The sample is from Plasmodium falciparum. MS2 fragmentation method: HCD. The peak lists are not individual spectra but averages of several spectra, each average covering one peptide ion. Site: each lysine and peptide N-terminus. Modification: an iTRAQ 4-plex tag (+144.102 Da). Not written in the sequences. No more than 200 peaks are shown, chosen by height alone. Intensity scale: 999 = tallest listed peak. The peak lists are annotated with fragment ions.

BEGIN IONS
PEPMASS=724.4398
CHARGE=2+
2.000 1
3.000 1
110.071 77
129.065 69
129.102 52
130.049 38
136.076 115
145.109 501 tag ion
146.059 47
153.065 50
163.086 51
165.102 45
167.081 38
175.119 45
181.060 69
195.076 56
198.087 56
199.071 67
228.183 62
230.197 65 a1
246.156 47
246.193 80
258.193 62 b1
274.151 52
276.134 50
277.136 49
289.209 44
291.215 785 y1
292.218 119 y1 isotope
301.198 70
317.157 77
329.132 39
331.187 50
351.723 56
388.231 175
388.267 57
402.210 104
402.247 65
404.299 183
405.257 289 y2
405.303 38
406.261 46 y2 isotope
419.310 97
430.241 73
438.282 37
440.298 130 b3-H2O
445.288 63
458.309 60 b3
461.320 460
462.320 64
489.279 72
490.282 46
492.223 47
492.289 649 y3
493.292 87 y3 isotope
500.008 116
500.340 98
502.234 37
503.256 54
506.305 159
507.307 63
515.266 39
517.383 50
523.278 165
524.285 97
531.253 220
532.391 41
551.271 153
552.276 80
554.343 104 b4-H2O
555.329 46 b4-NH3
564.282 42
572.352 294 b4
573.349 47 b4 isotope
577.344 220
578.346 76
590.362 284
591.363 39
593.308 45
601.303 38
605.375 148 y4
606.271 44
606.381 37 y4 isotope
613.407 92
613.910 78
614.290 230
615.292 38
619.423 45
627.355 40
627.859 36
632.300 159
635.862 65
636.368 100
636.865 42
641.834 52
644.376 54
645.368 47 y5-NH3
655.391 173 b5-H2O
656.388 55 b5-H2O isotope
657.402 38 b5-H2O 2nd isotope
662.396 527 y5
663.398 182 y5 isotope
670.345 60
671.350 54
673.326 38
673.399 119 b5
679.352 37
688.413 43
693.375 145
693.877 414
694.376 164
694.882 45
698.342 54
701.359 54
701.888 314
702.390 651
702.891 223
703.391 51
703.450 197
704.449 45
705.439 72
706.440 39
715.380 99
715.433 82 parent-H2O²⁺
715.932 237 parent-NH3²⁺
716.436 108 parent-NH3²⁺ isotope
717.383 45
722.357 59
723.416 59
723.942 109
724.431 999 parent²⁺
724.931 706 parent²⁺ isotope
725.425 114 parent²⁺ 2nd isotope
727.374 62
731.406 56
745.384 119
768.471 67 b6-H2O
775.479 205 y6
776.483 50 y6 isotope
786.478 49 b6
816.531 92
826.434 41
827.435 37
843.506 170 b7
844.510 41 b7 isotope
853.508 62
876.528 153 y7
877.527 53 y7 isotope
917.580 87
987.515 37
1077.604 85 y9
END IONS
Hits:
* ILSNTLGISNK: very high
Formula: C58[13C]6H114N16[15N]2O19; Calculated mass: 1446.8650 Da; Intensity explained: 44%; Cleavages seen: 10 of 10